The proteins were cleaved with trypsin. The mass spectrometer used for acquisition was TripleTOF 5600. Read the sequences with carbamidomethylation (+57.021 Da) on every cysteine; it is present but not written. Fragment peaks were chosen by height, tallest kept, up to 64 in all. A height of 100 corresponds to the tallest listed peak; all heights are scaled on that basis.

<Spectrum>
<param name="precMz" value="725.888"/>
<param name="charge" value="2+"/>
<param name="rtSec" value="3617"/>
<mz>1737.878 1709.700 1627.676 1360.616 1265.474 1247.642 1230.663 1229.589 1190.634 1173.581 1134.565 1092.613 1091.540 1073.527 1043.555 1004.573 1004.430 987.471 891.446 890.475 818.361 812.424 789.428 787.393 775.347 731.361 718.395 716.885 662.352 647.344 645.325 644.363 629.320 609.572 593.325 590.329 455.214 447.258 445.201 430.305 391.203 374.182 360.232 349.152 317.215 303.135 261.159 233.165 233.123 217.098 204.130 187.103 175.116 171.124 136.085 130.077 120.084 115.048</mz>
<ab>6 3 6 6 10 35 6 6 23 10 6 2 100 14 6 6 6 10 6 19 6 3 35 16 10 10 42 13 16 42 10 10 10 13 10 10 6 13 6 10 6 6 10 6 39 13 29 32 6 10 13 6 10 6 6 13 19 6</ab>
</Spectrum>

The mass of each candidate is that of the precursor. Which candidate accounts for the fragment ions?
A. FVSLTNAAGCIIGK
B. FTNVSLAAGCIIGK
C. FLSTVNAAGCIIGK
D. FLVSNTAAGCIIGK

Chosen: D (FLVSNTAAGCIIGK).

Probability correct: 0.99
Ions assigned: 204.130 is y2; 317.215 is y3; 430.305 is y4; 590.329 is y5; 647.344 is y6; 718.395 is y7; 789.428 is y8; 890.475 is y9; 1091.540 is y11; 1190.634 is y12; 261.159 is b2; 360.232 is b3; 447.258 is b4; 662.352 is b6; 1134.565 is b11; 1247.642 is b12; 1073.527 is y11-H2O; 1173.581 is y12-NH3; 645.325 is b6-NH3; 787.393 is b8-NH3; 233.165 is a2; 716.885 is precursor-H2O++